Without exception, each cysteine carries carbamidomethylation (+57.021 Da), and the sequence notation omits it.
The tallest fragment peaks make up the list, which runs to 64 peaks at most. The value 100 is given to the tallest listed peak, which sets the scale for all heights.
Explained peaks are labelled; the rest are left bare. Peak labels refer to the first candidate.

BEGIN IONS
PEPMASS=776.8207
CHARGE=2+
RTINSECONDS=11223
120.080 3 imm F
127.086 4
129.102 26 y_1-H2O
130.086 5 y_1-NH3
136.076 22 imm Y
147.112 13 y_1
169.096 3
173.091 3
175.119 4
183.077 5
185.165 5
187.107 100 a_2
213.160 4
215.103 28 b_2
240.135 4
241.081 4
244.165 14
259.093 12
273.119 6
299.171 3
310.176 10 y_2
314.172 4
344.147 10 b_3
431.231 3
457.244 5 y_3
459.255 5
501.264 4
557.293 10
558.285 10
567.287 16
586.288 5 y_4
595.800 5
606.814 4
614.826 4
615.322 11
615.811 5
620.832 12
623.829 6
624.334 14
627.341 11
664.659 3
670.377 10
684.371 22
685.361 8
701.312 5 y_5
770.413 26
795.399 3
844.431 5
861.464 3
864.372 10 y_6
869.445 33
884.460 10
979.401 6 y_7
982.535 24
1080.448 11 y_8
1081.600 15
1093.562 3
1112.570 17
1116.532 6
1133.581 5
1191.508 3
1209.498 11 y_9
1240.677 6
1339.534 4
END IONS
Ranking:
1. DVEETDYDEFYK: 0.99
Modified residues: none; Chemical formula: C69H93N13O28; Bond coverage: 10 of 11; Measured neutral mass: 1551.627 Da; Order taken from the database: D1-V2
Apparently also in the isolation window: QLHSPINATGNIVIGQGPAGSAPK (3+, m/z 776.42): 244.17 [y_2], 459.26 [y_5], 627.34 [y_7], 684.37 [y_8], 869.45 [y_10], 982.54 [y_11], 1081.60 [y_12]

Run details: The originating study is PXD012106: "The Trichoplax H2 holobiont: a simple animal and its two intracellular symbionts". The sample was taken from Trichoplax sp. H2. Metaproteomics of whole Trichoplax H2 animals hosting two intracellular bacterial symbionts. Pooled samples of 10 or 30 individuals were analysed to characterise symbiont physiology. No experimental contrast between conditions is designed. Sample conditions: material: whole animals. Digestion protease: trypsin. Fragmentation: HCD; instrument: Q Exactive.